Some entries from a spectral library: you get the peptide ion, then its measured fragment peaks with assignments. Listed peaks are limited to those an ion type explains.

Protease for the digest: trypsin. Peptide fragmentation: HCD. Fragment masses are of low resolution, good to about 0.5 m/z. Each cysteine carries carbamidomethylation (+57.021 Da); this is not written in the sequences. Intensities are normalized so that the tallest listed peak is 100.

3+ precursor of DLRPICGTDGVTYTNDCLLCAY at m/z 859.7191
(182.10 65) y(1)
(201.01 29) a(2)
(253.03 49) y(2)
(357.20 30) a(3)
(385.21 47) b(3)
(413.07 41) y(3)
(595.37 39) b(5)
(737.26 24) b(6)-H2O
(755.32 40) b(6)
(812.30 25) b(7)
(1028.37 79) y(8)
(1029.29 29) y(8) isotope
(1085.46 95) b(10)
(1086.37 52) b(10) isotope
(1184.42 100) b(11)
(1185.42 44) b(11) isotope
(1231.44 23) y(21) 2+
(1267.58 40) b(12)-H2O
(1285.48 61) b(12)
(1448.49 31) b(13)
Certainty: 0.99

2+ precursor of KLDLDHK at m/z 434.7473
(101.04 11) a(1)
(110.02 87) imm. H
(129.08 100) y(1)-H2O
(147.09 16) y(1)
(266.12 32) y(2)-H2O
(284.11 46) y(2)
(340.14 4) b(3)-NH3
(357.10 4) b(3)
(381.08 6) y(3)-H2O
(399.12 7) y(3)
(453.18 11) b(4)-NH3
(512.18 10) y(4)
(585.28 7) b(5)
(609.23 11) y(5)-H2O
(627.28 21) y(5)
(628.17 4) y(5) isotope
(694.38 4) a(6)
(704.27 4) b(6)-H2O
(722.29 16) b(6)
(740.37 25) y(6)
Certainty: 0.99